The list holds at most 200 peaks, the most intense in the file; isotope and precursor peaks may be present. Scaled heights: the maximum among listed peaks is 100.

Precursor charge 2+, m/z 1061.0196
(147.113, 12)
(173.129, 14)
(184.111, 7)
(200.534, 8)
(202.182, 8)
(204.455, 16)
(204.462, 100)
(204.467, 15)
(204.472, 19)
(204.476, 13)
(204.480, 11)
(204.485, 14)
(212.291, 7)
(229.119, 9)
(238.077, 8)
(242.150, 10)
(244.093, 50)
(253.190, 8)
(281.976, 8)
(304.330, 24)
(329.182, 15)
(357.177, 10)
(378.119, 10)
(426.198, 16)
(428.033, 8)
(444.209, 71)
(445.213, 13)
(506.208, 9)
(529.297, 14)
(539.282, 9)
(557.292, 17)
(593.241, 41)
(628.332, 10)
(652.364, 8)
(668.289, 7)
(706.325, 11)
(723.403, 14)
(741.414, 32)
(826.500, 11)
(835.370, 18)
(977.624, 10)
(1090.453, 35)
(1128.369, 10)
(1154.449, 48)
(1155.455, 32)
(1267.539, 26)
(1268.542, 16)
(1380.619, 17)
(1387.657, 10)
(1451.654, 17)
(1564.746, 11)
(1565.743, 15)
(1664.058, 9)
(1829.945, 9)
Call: SLQDIIAILGM[Oxidation]DELSEDDK (prob. 99%)
Modified residues: oxidation on M11; Molecular formula: C89H149N21O36S; Calculated mass: 2120.0195 Da; Share of listed intensity explained: 64%; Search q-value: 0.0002
Ion assignments: 444.21 b4, 244.09 internal QD, 1154.45 y10, 593.24 y5, 1090.45 y10-CH4SO, 1155.46 y10 iso1, 741.41 b7, 1267.54 y11, 835.37 y7, 1451.65 y13, 557.29 b5, 1380.62 y12, 426.20 b4-H2O, 1268.54 y11 iso1, 1565.74 y14 iso1, 329.18 b3, 173.13 a2, 529.30 a5, 723.40 b7-H2O, 445.21 b4 iso1, 147.11 y1, 706.33 y6, 1564.75 y14, 242.15 internal LQ, 357.18 internal LQD, 1387.66 y13-CH4SO, 539.28 b5-H2O, 506.21 y4, 229.12 internal DI, 652.36 b6-H2O

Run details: Digest: trypsin. Spectrometer: Q Exactive.